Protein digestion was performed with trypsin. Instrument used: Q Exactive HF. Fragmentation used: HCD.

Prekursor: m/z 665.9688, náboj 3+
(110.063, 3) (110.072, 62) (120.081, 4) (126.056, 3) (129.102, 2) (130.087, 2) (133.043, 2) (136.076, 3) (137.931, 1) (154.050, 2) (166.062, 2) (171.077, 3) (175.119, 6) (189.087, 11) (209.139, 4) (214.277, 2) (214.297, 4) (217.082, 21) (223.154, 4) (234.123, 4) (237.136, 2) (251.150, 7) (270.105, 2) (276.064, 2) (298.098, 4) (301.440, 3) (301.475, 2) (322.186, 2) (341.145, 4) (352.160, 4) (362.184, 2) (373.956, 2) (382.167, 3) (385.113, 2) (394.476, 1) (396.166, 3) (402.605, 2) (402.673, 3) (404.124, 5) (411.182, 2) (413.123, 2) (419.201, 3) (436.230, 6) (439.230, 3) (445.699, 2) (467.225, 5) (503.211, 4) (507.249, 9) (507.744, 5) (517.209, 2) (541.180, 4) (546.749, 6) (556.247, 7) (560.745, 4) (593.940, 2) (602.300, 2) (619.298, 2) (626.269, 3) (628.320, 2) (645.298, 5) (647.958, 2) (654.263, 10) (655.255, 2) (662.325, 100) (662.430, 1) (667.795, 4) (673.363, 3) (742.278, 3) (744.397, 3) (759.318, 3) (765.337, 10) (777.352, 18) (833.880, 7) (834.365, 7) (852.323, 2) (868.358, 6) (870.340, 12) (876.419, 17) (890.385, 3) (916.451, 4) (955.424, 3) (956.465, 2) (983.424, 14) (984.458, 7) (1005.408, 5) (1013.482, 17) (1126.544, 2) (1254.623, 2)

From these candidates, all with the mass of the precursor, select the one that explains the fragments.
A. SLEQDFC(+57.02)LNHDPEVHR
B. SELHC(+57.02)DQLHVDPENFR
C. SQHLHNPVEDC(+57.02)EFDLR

Final answer: B, SELHC(+57.02)DQLHVDPENFR. Series b and y, matched ions: 2 for A, 18 for B and 1 for C.

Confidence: confident
Fragment matches:
110.07  immonium H
120.08  immonium F
133.04  immonium C(cam)
175.12  y1
189.09  a2
209.14  int(HV-CO)
217.08  b2
223.15  int(LH-CO)
237.14  int(HV)
251.15  int(LH)
276.06  int(C(+57.02)D)
298.10  int(HC(+57.02))
322.19  y2
341.15  int(PEN)
352.16  int(HVD)
404.12  int(C(+57.02)DQ)
411.18  int(LHC(+57.02))
413.12  int(HC(+57.02)D)
419.20  y3-NH3
436.23  y3
439.23  a4
467.23  b4
507.25  y8^2
517.21  int(C(+57.02)DQL)
541.18  int(HC(+57.02)DQ)
556.25  y13^3
560.75  b9^2
619.30  y10-NH3^2
645.30  y5-NH3
662.33  y5
667.80  b11^2
742.28  b6
765.34  y12^2
777.35  y6
833.88  y13^2
852.32  b7-H2O
870.34  b7
876.42  y7
955.42  a8
983.42  b8
1013.48  y8
1254.62  y10